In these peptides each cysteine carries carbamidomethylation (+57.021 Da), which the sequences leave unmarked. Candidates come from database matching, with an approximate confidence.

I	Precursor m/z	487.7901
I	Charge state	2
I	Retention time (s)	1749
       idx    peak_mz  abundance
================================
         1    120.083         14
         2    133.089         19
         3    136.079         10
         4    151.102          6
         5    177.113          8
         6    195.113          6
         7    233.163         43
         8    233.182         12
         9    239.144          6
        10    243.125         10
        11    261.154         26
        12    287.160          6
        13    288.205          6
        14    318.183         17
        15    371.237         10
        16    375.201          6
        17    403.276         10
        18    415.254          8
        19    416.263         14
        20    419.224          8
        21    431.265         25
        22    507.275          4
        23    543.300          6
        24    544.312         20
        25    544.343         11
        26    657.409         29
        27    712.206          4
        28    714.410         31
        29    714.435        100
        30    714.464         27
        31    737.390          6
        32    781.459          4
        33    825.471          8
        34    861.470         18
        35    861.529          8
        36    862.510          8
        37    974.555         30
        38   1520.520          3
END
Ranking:
  LFGLQQLR	99%
PTMs: none
Calculated mass: 973.5709 Da
Backbone bonds with an ion: 5 of 7
Protein: Tetratricopeptide repeat protein 39B (T265_13240, A0A074ZWA3)
Residues: 206-213
Organism: Opisthorchis viverrini
Peaks accounted for:
  120.08 immonium F
  233.16 a2
  261.15 b2
  288.21 y2
  318.18 b3
  403.28 a4
  416.26 y3
  431.27 b4
  544.31 y4
  657.41 y5
  714.44 y6

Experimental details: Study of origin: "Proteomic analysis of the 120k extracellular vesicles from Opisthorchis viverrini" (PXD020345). Derived from Opisthorchis viverrini. Conditions of this sample: material: 120k extracellular vesicles from adult worm excretory/secretory products; medium: RPMI 1640 with 1% glucose; extract: intravesicular cargo proteins (sonication release); fraction: gel slice 3. Cleaved with trypsin. The experiment used TripleTOF 6600 as its mass spectrometer.